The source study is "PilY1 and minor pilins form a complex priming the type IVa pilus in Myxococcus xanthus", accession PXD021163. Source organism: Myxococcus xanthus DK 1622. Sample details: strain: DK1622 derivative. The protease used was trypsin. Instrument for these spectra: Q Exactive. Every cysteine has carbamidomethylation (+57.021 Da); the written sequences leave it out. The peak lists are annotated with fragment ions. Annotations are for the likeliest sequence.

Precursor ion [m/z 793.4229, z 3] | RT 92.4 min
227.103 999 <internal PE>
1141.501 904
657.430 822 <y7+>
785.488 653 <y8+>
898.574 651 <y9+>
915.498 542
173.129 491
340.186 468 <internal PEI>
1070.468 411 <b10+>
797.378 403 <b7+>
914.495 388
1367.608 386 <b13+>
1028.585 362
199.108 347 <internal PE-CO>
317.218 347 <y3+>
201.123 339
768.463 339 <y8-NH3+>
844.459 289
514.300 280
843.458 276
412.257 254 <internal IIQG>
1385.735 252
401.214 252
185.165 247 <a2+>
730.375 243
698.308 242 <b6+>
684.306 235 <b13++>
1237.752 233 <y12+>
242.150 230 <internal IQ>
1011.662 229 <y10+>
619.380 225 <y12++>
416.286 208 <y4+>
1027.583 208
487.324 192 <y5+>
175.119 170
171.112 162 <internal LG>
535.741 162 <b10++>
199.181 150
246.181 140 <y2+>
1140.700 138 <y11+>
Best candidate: VLGCHMVGTDAPEIIQGLAVAVK - confident, 99%
Mods: only the fixed ones; Formula: C104H176N28O31S2; Theoretical neutral mass: 2377.2498 Da; Precursor error: -1.2 ppm; Matched intensity: 63%; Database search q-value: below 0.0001; Protein: Glutathione reductase (gor, Q1D9Y5); Species: Myxococcus xanthus